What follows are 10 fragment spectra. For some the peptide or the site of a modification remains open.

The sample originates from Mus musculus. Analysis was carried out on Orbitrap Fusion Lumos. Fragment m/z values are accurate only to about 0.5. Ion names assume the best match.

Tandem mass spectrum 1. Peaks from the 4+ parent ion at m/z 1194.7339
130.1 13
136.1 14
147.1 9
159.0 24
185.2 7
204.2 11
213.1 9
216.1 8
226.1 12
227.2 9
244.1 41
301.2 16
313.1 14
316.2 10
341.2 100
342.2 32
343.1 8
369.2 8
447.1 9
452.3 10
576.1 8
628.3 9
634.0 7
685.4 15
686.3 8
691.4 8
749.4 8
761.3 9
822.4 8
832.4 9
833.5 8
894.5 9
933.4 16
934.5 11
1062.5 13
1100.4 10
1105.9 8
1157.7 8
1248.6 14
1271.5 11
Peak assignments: no assignments
Sequence: none found

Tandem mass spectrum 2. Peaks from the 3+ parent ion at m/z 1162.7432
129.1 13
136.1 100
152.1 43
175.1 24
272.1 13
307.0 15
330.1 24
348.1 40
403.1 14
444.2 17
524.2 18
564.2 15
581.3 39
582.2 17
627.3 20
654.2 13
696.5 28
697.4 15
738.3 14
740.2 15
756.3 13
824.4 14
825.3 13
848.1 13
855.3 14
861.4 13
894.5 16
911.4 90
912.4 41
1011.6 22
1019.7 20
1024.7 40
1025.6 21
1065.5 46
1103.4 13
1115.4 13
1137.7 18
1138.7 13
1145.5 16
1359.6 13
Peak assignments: no assignments
Sequence: unknown

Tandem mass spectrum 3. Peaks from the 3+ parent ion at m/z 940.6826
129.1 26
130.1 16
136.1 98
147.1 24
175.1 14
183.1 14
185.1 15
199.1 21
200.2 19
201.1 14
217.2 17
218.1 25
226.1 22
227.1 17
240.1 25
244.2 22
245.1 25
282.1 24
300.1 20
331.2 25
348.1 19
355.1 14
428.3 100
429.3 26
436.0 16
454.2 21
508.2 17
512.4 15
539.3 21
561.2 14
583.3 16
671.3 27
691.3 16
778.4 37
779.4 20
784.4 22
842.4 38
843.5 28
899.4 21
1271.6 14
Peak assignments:
- 147.1: y1
- 218.1: y2
- 331.2: y3
- 428.3: y4
- 671.3: y6
- 784.4: y7
- 899.4: y8
- 1271.6: y11
- 129.1: y1-H2O
- 539.3: y5-H2O
- 240.1: b2-H2O
- 561.2: b9-H3PO4 2+
- 429.3: y4 M+1
Sequence: EKS[Phospho]S[Phospho]DDTT[Phospho]DAQMDEQDLNEPLAK [long shot]; else EKS[Phospho]S[Phospho]DDT[Phospho]TDAQMDEQDLNEPLAK [long shot]; else EKS[Phospho]SDDT[Phospho]T[Phospho]DAQMDEQDLNEPLAK [long shot]; else EKSS[Phospho]DDT[Phospho]T[Phospho]DAQMDEQDLNEPLAK [long shot]
Positional isomers that this scan does not fully resolve.
Organism: Mus musculus

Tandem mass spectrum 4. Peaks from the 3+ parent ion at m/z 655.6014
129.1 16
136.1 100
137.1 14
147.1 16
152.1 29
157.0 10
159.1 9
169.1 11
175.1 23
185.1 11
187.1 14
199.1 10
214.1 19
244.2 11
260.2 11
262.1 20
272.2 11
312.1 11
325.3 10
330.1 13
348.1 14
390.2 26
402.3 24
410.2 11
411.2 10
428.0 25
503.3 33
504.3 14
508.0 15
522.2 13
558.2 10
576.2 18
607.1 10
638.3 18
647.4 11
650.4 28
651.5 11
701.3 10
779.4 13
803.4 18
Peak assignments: no assignments
Sequence: no reliable match

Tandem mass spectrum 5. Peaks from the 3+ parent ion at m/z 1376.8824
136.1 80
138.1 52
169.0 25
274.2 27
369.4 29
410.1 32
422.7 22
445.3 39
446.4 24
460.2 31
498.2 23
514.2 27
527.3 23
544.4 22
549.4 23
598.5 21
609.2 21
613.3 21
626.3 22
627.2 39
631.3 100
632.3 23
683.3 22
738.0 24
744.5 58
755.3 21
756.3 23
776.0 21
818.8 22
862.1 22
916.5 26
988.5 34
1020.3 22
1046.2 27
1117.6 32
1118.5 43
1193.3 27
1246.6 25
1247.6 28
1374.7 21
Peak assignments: no assignments
Sequence: not identified

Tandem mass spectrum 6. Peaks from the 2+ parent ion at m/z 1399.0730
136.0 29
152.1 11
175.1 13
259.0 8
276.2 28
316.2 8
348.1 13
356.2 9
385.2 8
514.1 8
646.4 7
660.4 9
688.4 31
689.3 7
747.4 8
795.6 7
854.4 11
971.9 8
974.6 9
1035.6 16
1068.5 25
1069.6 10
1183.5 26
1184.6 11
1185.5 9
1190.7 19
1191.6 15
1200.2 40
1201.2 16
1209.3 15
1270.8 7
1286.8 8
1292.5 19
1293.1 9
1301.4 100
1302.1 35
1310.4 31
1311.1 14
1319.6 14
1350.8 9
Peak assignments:
- 276.2: y2
- 646.4: y6
- 747.4: y7
- 316.2: b3
- 688.4: b6
- 259.0: y2-NH3
- 974.6: y10-H3PO4
- 1190.7: y12-H3PO4
- 1270.8: y12-H2O
- 1319.6: y13-H3PO4
- 385.2: b4-H2O
- 514.1: b5-H2O
- 854.4: b8-H3PO4
- 1068.5: b10-H3PO4
- 175.1: y1 or a2
- 660.4: a6 or y13-H3PO4 2+
- 1183.5: b11-H3PO4 or y11-H2O
- 689.3: b6 M+1
- 1069.6: b10-H3PO4 M+1
- 1191.6: y12-H3PO4 M+1
Sequence: SDISERPS[Phospho]VDDVESETGS[Phospho]TGALETR [toss-up]; else SDISERPS[Phospho]VDDVESET[Phospho]GSTGALETR [long shot]; else SDISERPS[Phospho]VDDVES[Phospho]ETGSTGALETR [long shot]; else SDISERPS[Phospho]VDDVESETGST[Phospho]GALETR [long shot]
Positional isomers that this scan does not fully resolve.
Organism: Mus musculus

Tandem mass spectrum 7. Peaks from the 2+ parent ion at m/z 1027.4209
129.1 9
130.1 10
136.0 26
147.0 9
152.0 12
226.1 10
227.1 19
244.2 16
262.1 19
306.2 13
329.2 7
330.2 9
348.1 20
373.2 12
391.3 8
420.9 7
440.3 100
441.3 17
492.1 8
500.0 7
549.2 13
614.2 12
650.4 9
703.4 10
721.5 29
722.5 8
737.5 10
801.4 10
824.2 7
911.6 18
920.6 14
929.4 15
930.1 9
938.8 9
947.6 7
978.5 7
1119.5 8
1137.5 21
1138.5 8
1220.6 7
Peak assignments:
- 147.0: y1
- 262.1: y2
- 391.3: y3
- 492.1: y4
- 549.2: y5
- 650.4: y6
- 737.5: y7
- 824.2: y8
- 911.6: y9
- 1137.5: y11
- 244.2: b2
- 129.1: y1-H2O
- 130.1: y1-NH3
- 373.2: y3-H2O
- 1119.5: y11-H2O
- 1220.6: y12-H3PO4
- 226.1: b2-H2O
- 227.1: b2-NH3
- 440.3: b4-H3PO4
- 329.2: a3
- 441.3: b4-H3PO4 M+1
- 1138.5: y11 M+1
Sequence: SRLT[Phospho]PTT[Phospho]PESSSTGTEDK [likely]; else SRLT[Phospho]PT[Phospho]TPESSSTGTEDK [long shot]; else SRLTPT[Phospho]T[Phospho]PESSSTGTEDK [long shot]; else S[Phospho]RLTPTT[Phospho]PESSSTGTEDK [long shot]
Positional isomers that this scan does not fully resolve.
Organism: Mus musculus

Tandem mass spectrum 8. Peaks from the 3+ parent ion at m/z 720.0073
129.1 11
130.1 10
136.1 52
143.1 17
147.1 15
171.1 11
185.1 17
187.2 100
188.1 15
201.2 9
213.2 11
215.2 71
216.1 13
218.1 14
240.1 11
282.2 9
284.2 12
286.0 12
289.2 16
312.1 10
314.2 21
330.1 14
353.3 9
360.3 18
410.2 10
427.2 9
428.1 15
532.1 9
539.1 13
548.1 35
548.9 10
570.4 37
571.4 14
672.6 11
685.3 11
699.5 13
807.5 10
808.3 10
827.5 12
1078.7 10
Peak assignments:
- 147.1: y1
- 218.1: y2
- 289.2: y3
- 360.3: y4
- 570.4: y6
- 286.0: y6 2+
- 699.5: y7
- 827.5: y8
- 215.2: b2
- 314.2: b3
- 427.2: b4
- 129.1: y1-H2O
- 201.2: y2-NH3
- 548.1: y11-H3PO4 2+
- 187.2: a2
- 571.4: y6 M+1
Sequence: TLVLSSS[Phospho]PTS[Phospho]PTQEPLAAAK [toss-up]; else TLVLSS[Phospho]SPTS[Phospho]PTQEPLAAAK [long shot]; else TLVLS[Phospho]SSPTS[Phospho]PTQEPLAAAK [long shot]; else TLVLSSSPT[Phospho]S[Phospho]PTQEPLAAAK [long shot]
Positional isomers that this scan does not fully resolve.

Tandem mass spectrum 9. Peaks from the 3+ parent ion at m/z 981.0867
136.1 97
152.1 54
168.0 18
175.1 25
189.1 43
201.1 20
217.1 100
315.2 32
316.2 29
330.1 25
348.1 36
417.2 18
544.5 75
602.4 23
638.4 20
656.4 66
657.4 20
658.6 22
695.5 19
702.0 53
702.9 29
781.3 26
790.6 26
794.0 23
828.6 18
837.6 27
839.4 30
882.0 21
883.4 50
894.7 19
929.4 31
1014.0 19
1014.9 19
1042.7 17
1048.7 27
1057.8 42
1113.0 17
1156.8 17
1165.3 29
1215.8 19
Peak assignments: no assignments
Sequence: no confident match

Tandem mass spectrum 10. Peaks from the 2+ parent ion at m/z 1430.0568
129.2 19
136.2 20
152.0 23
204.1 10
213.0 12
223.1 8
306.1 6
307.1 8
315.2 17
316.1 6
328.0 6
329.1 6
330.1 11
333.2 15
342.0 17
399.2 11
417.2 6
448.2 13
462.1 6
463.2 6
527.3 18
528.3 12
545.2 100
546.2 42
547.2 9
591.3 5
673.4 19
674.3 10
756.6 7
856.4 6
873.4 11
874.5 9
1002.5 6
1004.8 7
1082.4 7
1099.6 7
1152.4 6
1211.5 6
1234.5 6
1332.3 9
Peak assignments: no assignments
Sequence: unassigned